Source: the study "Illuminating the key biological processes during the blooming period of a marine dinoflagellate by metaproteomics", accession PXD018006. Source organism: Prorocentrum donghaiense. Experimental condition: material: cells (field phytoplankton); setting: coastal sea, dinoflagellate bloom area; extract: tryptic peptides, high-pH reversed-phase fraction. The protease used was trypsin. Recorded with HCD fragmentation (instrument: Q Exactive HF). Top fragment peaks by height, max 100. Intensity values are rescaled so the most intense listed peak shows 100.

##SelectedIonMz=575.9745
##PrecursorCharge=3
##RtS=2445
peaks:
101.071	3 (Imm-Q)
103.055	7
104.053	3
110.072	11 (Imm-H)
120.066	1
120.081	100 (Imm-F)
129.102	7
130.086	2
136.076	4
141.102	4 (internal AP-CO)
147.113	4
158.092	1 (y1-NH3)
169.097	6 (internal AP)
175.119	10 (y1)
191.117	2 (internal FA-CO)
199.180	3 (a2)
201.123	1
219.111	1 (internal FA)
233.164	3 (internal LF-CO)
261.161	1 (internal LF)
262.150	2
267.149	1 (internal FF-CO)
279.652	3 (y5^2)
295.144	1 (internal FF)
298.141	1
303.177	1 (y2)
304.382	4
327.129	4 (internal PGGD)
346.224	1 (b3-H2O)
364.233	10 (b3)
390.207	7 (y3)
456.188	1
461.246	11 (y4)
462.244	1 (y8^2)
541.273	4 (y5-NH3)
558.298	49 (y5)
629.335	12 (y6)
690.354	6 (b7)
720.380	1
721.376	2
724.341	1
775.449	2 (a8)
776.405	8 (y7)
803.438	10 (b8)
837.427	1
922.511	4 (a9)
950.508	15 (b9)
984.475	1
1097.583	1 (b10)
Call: LIHPGGDLFFAPASQR [99%]
Mods: none
Calculated mass: 1724.8998 Da
Precursor mass error: +1.1 ppm
Bonds covered: 10 of 15
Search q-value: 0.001
Measured neutral mass: 1724.902 Da
Residues whose order the peaks leave open: L1-H3, P4-D7